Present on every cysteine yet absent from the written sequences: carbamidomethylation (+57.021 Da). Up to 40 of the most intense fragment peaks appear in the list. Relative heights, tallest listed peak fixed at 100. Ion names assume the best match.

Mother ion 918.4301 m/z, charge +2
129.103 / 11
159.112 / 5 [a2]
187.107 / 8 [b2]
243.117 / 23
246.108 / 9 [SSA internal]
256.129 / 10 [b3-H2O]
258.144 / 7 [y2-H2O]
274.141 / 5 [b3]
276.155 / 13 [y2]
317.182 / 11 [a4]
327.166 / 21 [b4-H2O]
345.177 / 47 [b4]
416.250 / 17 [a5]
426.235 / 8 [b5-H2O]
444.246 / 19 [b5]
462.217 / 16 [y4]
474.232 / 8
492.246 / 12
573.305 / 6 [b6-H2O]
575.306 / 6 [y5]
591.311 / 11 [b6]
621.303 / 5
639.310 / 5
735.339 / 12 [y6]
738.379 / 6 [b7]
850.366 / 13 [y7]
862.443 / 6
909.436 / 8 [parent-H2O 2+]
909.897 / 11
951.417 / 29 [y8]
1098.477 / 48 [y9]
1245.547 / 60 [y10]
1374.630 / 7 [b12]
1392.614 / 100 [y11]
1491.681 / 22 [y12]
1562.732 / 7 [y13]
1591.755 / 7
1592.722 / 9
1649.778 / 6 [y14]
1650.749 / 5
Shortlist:
- VSSAVFFFTDCLGEKE: 99%
Modified residues: only the fixed ones; Formula: C83H122N18O27S; Monoisotopic mass: 1834.8448 Da; Mass error: +0.5 ppm; Matched intensity: 84%; Residues whose order the peaks leave open: V1-S2, G13-E14, K15-E16

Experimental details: Sample details: run type: standard. Fragmentation | HCD. These are synthetic peptides, not a digest.